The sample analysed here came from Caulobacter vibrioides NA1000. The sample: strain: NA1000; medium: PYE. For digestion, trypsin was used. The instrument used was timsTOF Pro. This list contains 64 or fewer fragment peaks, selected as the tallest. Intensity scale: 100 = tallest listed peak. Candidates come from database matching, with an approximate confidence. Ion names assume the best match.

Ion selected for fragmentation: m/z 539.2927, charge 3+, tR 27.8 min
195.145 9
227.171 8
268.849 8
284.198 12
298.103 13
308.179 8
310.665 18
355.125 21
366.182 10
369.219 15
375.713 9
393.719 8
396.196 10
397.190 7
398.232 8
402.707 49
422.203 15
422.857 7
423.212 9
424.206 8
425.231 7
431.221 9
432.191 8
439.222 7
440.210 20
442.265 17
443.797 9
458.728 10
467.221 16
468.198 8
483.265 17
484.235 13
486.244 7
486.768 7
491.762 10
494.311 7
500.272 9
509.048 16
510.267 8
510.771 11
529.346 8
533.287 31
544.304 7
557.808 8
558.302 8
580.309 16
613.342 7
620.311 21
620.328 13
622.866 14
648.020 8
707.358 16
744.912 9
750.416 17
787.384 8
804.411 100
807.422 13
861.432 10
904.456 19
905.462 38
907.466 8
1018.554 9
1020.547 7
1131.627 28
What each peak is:
284.198 → int. GLL
298.103 → b3-NH3
310.665 → y5^2
355.125 → b4-NH3
369.219 → y3
402.707 → y7^2
467.221 → b5-H2O
483.265 → y4
533.287 → prec-H2O^3
557.808 → y10-NH3^2
558.302 → b11-H2O^2
580.309 → b6-H2O
620.328 → y5
622.866 → y11^2
707.358 → y6
787.384 → y7-NH3
804.411 → y7
905.462 → y8
1018.554 → y9
1131.627 → y10
Suggested sequence: QADGLLLTPSHNPPR
Probability correct: 99%
Alternative assignments: none in contention
Formula: C70H114N22O22
Cleavages seen: 9 of 14
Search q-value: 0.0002
Source protein: Phosphoglucomutase (CCNA_00083, A0A0H3C2P3)
Protein positions: 136-150
Organism: Caulobacter vibrioides
Residues the ladder does not order: Q1-G4, P13-R15